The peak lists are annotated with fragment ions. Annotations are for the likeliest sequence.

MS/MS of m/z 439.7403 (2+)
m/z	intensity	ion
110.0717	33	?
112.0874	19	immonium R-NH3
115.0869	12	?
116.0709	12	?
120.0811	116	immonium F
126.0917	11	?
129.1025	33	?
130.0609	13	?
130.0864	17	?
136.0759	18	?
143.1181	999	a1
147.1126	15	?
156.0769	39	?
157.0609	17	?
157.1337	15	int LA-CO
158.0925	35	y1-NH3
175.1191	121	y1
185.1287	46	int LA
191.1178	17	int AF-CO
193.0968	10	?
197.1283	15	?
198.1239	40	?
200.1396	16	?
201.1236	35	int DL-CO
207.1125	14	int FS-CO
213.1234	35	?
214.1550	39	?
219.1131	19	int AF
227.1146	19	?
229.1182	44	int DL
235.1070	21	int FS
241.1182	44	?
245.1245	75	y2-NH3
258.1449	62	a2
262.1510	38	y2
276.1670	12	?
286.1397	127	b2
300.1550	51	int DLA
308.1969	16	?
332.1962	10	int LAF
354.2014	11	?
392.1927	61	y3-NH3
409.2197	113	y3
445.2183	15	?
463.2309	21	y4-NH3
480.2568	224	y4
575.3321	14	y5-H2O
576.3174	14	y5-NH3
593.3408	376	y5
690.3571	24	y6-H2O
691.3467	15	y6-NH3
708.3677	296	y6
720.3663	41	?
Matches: {"[Carbamidomethyl]-LDLAFSR": "fairly confident, 85%"}
Chemical formula: C39H63N11O12 | Mass error: +0.3 ppm | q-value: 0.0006

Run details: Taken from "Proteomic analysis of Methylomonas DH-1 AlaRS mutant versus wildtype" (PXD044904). The sample under study is from Methylomonas sp. Conditions of this sample: strain: DH-1; material: cells; medium: nitrate mineral salts medium with 20% methane. The proteins were cleaved with trypsin. The peptide ions were fragmented by HCD; the mass spectrometer was Q Exactive Plus.